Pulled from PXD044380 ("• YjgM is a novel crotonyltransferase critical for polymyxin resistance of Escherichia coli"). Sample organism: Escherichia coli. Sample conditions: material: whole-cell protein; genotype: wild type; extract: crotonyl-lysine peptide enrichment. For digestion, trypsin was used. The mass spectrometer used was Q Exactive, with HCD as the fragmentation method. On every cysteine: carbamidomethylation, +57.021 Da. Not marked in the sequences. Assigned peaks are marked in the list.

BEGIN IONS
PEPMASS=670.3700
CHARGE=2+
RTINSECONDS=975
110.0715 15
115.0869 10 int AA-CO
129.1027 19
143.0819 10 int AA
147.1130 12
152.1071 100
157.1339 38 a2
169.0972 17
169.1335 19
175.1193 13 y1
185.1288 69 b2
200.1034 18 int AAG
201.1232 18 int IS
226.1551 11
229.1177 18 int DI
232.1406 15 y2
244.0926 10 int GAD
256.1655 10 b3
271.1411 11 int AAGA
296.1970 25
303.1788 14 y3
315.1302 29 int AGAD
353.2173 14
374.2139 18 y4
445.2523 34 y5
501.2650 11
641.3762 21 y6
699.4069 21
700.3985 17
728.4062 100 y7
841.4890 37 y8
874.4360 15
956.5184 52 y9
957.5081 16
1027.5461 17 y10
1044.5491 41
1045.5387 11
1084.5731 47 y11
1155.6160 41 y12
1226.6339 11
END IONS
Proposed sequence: IAAGADISK[Crotonyl]AAAGR, probability 0.99
Modifications: crotonylation on K9 | Chemical formula: C57H98N18O19 | Theoretical neutral mass: 1338.7256 Da | Mass error: -0.1 ppm | Bonds covered: 12 of 13 | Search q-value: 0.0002 | Protein match: DNA-binding protein HU-beta (hupB, P0ACF6) | Protein positions: 10-23